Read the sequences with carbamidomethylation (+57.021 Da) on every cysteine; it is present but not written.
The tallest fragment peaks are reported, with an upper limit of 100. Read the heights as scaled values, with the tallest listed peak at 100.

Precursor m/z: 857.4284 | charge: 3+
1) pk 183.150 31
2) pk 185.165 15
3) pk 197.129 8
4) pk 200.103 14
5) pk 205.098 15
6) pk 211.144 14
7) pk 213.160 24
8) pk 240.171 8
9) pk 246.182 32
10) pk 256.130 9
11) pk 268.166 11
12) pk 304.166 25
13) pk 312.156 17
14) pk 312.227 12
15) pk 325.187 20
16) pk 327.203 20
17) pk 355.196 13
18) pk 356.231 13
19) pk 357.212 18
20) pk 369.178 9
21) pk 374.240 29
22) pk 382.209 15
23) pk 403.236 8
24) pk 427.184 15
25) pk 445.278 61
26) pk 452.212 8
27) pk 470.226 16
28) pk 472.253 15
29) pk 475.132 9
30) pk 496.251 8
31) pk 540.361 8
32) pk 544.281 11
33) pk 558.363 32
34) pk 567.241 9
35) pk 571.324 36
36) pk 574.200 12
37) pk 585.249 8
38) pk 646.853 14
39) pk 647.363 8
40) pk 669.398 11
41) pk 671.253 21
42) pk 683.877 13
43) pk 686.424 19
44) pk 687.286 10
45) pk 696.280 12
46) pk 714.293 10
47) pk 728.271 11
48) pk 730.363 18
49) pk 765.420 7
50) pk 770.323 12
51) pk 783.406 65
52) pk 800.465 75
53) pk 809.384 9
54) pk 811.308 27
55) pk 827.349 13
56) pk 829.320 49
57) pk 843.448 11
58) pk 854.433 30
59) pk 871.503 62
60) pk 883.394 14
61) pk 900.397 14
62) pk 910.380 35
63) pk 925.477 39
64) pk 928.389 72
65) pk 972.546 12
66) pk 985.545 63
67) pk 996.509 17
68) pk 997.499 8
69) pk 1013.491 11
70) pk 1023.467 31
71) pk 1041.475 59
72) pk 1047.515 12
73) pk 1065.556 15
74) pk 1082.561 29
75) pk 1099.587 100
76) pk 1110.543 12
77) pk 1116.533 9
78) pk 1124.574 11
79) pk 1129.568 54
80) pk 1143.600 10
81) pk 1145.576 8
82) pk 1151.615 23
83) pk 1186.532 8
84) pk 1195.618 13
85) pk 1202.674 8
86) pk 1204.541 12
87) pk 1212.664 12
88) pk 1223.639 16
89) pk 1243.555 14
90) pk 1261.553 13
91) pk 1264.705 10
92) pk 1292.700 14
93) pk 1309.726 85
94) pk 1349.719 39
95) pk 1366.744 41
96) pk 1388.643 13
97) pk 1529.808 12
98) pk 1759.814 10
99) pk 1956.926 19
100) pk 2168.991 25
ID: TGPVDDEDVLYGPLNNANQLAQVK [very high, 99%]
Modifications: none | Elemental formula: C111H176N30O40 | Monoisotopic mass: 2569.2660 Da | Error: -1.0 ppm | Matched intensity: 66% | Bond coverage: 20 of 23 | Protein's organism: Streptomyces rimosus | Observed mass: 2569.263 Da | Stretches of unproven order: T1-P3, V23-K24
Interpreted peaks:
int. PL-28	183.150
int. VL-28	185.165
int. PV	197.129
int. AQ	200.103
int. PL	211.144
int. VL	213.160
y2	246.182
b3	256.130
int. GPL	268.166
int. PVD	312.156
int. PLN	325.187
a4	327.203
b4	355.196
y3-18	356.231
y3-17	357.212
int. GPVD	369.178
y3	374.240
int. GPLN	382.209
int. PVDD	427.184
y4	445.278
b5-18	452.212
b5	470.226
int. DDED	475.132
y5	558.363
b6-18	567.241
b6	585.249
y12-17(2+)	646.853
y6-17	669.398
int. PVDDED	671.253
y13(2+)	683.877
y6	686.424
b7-18	696.280
b7	714.293
y7	800.465
b8-18	811.308
b8	829.320
y8	871.503
a9	900.397
b9-18	910.380
b9	928.389
y9	985.545
b10-18	1023.467
b10	1041.475
y10-17	1082.561
y10	1099.587
b11-18	1186.532
b11	1204.541
y11	1212.664
b12-18	1243.555
b12	1261.553
y12-17	1292.700
y12	1309.726
y13-17	1349.719
y13	1366.744
y14	1529.808

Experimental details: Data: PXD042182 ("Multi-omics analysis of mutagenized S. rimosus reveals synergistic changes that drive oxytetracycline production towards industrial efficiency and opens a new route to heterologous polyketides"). The biological source of the sample is Streptomyces rimosus subsp. rimosus. Conditions of this sample: material: cells. Proteins were subjected to digestion with trypsin. Instrument used: Q Exactive HF. Fragment peaks have been charge-reduced to 1+ wherever their charge could be determined.